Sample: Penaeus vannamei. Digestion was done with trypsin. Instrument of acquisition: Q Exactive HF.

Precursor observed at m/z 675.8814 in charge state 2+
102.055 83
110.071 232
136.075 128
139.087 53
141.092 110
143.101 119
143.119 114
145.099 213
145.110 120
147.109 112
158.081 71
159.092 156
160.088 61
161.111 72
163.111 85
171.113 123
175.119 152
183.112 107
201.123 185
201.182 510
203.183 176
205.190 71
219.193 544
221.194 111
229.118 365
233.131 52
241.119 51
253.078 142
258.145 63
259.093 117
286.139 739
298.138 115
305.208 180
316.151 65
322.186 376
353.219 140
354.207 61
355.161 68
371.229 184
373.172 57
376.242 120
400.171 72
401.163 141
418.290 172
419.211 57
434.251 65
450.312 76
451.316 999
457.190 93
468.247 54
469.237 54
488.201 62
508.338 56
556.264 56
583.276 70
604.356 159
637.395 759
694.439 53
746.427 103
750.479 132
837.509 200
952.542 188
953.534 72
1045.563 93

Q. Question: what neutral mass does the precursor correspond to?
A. 1349.748 Da [(m/z − 1.00728) × 2].

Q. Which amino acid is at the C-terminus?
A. Residue: lysine (K).

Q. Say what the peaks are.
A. y1 +K(+304.21) = 451.316; y2 +W = 637.395; y3 +L = 750.479; y4 +S = 837.509; y5 +D = 952.542; b2 +LD = 229.118; b3 +G = 286.139; b6-18 = 583.276; a2 = 201.123; a3 = 258.145; int(LDS-18) = 298.138; int(LDS) = 316.151; int(GLDS) = 373.172; int(DGLD) = 401.163; imm. W = 159.092

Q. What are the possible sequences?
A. LDGLDSLWK(+304.21) 0.99

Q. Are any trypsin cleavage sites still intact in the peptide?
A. No missed cleavages.

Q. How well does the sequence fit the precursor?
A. The deviation from the calculated m/z of 675.8822 is -1.1 ppm.

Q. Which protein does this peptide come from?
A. Putative spectrin beta chain, non-erythrocytic 2 isoform X1 (C7M84_022168, A0A423U7J3), residues 2707 to 2715 (shared; other genes: 1).